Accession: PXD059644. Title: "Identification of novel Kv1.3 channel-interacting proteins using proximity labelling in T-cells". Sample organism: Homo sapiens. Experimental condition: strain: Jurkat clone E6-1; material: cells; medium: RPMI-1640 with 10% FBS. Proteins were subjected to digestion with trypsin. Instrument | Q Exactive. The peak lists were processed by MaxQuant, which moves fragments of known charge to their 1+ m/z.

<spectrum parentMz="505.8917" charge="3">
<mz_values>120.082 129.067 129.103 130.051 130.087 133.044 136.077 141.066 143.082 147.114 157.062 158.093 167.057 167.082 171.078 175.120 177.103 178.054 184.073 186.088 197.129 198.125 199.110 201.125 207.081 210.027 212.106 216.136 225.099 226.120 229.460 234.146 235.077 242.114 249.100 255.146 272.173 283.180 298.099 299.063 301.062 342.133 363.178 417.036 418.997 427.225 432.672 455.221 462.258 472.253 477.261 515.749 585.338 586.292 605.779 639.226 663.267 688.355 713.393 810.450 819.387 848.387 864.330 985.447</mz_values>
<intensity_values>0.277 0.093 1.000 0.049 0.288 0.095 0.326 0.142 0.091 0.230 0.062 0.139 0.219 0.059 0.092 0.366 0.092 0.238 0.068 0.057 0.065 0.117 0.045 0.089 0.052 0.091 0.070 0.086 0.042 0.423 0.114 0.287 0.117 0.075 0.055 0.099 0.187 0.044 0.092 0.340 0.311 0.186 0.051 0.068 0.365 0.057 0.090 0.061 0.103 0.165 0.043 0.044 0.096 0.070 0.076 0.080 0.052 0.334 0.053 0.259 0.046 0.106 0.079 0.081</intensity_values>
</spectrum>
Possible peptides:
1. M(ox)SAPQHC(cam)PEDISK (secure, 99%)
PTMs: oxidation on M1 and carbamidomethylation on C7 | Elemental formula: C61H98N18O23S2 | Calculated monoisotopic mass: 1514.6494 Da | Intensity explained: 32% | Cleavages seen: 8 of 12 | Protein match: Tyrosine-protein kinase Fer (FER, P16591) | Protein positions: 779-791 | Species: Homo sapiens | Residues the ladder does not order: M1-S2, P4-Q5, P8-E9, D10-I11
Annotation: 129.103 y(1)-H2O+; 130.087 y(1)-NH3+; 133.044 immonium C(cam); 147.114 y(1)+; 171.078 b(2)-CH4SO+; 207.081 a(2)+; 216.136 y(2)-H2O+; 234.146 y(2)+; 235.077 b(2)+; 242.114 b(3)-CH4SO+; 462.258 y(4)+; 605.779 y(10)++; 688.355 y(6)+; 848.387 y(7)+; 985.447 y(8)+